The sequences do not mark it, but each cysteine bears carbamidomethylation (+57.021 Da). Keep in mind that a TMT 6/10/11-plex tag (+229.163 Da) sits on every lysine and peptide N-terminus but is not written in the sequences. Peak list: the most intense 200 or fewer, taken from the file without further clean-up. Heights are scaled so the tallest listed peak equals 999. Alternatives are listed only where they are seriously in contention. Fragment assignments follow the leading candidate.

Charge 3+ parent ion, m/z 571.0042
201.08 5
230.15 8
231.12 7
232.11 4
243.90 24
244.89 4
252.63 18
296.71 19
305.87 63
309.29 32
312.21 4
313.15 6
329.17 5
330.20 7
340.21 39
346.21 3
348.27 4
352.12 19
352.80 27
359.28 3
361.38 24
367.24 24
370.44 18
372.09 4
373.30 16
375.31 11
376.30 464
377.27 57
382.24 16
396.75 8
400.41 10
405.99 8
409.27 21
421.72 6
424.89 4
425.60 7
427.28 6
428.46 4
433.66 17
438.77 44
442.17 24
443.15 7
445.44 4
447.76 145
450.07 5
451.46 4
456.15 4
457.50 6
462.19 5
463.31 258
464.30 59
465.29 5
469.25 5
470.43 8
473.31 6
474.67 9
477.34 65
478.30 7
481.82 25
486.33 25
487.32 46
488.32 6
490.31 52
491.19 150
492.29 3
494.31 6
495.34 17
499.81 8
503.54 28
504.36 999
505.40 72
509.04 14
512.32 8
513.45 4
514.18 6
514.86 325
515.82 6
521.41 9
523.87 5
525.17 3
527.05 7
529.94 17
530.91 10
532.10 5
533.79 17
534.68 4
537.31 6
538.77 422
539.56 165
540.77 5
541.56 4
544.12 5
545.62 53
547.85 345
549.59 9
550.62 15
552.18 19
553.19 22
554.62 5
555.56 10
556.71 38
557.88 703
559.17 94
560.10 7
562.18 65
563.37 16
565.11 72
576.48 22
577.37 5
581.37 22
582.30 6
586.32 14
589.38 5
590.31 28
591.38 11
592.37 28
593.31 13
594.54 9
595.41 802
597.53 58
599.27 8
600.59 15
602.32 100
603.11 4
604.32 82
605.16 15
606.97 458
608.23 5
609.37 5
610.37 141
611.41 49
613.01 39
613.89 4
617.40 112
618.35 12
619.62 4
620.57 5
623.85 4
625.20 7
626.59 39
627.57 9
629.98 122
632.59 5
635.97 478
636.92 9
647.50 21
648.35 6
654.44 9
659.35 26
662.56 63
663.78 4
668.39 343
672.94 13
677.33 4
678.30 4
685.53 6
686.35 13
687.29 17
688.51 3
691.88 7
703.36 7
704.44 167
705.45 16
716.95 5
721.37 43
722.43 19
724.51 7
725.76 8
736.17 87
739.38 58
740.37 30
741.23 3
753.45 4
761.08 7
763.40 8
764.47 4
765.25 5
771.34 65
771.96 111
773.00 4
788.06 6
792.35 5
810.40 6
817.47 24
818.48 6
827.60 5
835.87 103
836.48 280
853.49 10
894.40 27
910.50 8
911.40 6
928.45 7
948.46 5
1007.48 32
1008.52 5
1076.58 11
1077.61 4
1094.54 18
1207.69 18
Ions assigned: y1+ +K = 376.30; y2+ +Q = 504.36; y3+ +I = 617.40; y3++ = 309.29; y4+ +S = 704.44; y4++ = 352.80; y5+ +L = 817.47; y5++ = 409.27; b1+ +H = 367.24; b4+ +PTP = 662.56; b6+ +TM = 894.40; b6++ = 447.76; b7+ +L = 1007.48; b8++ +S = 547.85; b9++ +I = 604.32; b10++ +Q = 668.39; y2-H2O+ = 486.33; y2-NH3+ = 487.32; b8-H2O++ = 538.77; b9-H2O++ = 595.41; y1+ isotope = 377.27; y2-NH3+ isotope = 488.32; y2+ isotope = 505.40; y3+ isotope = 618.35; y4+ isotope = 705.45; y5+ isotope = 818.48; b7+ isotope = 1008.52
What it could be:
1. HPTPTMLSIQK [very strong, 99%]
Elemental formula: C71[13C]8H133N17[15N]2O20S
Mass error: +0.2 ppm
Matched intensity: 43%
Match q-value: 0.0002
Source protein: Transcription elongation regulator 1 (TCERG1, O14776)
Protein's organism: Homo sapiens
Precursor neutral mass: 1709.991 Da
Order not fixed by the main ion series: P2-P4, T5-M6

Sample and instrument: The sample was sourced from Homo sapiens. Sample conditions: run type: fraction series; strain: Jurkat; material: cells; health: T-cell acute lymphoblastic leukemia cell line; time: 4 hours; tmt channels: vehicle (DMSO) x3, ALV1 1 µM, ALV2 1 µM; fraction: 1. Protein digestion was performed with trypsin. Which instrument and fragmentation? Orbitrap Fusion Lumos and CID. Fragments were measured at unit resolution, so match them within 0.5 m/z.